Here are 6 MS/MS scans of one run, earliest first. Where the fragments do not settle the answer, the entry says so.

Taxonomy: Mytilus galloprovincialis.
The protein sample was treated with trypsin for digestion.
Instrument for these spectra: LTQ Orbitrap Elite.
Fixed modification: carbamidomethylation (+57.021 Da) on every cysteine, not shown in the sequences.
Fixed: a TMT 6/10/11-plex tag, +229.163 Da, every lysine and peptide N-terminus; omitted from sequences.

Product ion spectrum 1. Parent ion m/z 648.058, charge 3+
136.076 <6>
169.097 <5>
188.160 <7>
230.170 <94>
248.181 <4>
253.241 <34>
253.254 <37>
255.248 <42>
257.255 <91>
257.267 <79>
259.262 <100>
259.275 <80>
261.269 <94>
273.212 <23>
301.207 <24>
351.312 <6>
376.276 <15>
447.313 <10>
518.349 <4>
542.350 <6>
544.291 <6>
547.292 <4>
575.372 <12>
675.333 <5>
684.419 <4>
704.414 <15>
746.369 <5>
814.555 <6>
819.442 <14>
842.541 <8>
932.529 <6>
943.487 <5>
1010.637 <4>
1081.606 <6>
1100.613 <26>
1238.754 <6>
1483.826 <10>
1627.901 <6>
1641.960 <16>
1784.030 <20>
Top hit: APSKPALDEGAAK (very strong, 99%)
Peak annotations: cleaved tag (230.170) | a1 (273.212) | b1 (301.207) | y1 (376.276) | y2 (447.313) | y3 (518.349) | y4 (575.372) | y5 (704.414) | y6 (819.442) | y7 (932.529) | b6 (1010.637) | y9 (1100.613) | b8 (1238.754) | y12 (1641.960)

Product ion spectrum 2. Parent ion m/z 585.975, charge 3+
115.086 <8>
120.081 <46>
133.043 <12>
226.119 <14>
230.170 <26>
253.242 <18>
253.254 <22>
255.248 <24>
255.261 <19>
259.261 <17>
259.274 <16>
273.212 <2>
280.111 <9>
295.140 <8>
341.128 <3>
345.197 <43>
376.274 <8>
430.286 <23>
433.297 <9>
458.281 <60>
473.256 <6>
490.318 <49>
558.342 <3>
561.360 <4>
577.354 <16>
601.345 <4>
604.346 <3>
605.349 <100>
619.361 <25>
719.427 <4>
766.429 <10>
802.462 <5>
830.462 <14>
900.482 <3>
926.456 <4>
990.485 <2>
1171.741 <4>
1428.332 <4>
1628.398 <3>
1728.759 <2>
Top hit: DIFPQCFEGGK (very strong, 99%)
Peak annotations: F immonium (120.081) | C(cam) immonium (133.043) | internal-PQ (226.119) | cleaved tag (230.170) | b1 (345.197) | y1 (376.274) | a2 (430.286) | y2 (433.297) | b2 (458.281) | y3 (490.318) | a3 (577.354) | y4-H2O (601.345) | b3 (605.349) | y4 (619.361) | y5 (766.429) | a5 (802.462) | b5 (830.462) | y6 (926.456) | b6 (990.485)

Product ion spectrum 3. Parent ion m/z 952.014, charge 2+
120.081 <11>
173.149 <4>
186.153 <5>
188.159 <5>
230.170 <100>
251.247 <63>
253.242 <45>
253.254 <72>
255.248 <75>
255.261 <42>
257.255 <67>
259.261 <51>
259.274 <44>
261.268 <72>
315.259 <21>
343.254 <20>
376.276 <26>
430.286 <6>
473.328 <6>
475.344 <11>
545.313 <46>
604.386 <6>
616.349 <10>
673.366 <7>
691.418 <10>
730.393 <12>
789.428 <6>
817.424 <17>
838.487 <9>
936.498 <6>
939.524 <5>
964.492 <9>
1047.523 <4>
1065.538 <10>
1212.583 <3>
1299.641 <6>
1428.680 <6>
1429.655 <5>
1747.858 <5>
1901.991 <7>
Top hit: LSDAGGSFTFSEVK (very strong, 99%)
Peak annotations: F immonium (120.081) | cleaved tag (230.170) | a1 (315.259) | b1 (343.254) | y1 (376.276) | b2 (430.286) | y2 (475.344) | b3 (545.313) | y3 (604.386) | b4 (616.349) | b5 (673.366) | y4 (691.418) | b6 (730.393) | a7 (789.428) | b7 (817.424) | y5 (838.487) | a8 (936.498) | b8 (964.492) | b9-H2O (1047.523) | b9 (1065.538) | b11 (1299.641) | b12 (1428.680)

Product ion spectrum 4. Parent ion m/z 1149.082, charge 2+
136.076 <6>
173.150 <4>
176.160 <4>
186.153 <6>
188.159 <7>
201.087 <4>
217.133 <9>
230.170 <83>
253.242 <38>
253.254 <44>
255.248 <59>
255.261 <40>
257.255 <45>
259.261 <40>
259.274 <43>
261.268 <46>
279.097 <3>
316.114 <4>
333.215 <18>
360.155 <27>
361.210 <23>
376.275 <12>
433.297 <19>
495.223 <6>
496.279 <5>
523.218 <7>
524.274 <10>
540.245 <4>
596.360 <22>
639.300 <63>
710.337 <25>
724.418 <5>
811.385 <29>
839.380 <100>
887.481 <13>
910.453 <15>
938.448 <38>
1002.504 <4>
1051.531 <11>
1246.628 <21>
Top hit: MYDAEVIPFDYQYGK (very strong, 99%)
Peak annotations: Y immonium (136.076) | internal-AE (201.087) | cleaved tag (230.170) | internal-YD (279.097) | internal-DAE (316.114) | a1 (333.215) | internal-PFD (360.155) | b1 (361.210) | y1 (376.275) | y2 (433.297) | a2 (496.279) | internal-PFDY (523.218) | b2 (524.274) | y3 (596.360) | b3 (639.300) | b4 (710.337) | y4 (724.418) | a5 (811.385) | b5 (839.380) | y5 (887.481) | a6 (910.453) | b6 (938.448) | y6 (1002.504) | b7 (1051.531) | y8 (1246.628)

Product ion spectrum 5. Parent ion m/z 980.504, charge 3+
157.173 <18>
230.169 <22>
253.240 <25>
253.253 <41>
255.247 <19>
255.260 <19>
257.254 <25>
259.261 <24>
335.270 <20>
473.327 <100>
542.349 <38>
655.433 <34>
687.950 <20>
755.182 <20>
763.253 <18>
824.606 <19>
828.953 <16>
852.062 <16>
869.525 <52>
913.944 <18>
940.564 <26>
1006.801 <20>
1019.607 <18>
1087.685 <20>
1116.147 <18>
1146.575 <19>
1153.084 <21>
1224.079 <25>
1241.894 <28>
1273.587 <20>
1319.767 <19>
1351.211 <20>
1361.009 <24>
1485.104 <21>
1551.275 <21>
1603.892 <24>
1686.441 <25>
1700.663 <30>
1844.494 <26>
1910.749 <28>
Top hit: AIGALVDAVGPGLCPDWEDWDPK (weak, 60%)
Peak annotations: cleaved tag (230.169) | y2 (473.327) | b4 (542.349) | b5 (655.433) | b7 (869.525) | b8 (940.564)

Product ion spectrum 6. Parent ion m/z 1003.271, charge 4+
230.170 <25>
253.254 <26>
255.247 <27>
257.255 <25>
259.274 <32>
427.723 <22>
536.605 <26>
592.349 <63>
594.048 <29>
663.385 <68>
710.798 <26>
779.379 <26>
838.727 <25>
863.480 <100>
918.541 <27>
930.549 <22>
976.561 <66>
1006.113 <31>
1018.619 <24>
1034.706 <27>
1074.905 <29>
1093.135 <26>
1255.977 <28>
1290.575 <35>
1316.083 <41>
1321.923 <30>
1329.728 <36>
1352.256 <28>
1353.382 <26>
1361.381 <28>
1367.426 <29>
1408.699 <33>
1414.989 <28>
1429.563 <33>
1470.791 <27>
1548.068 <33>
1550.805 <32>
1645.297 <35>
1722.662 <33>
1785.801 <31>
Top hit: GTGIFSAIQENSLLVDSSTIDPAASQEMAAIASEK (weak, 60%)
Peak annotations: cleaved tag (230.170) | y3 (592.349) | y4 (663.385) | b7 (863.480) | y7 (918.541) | b8 (976.561)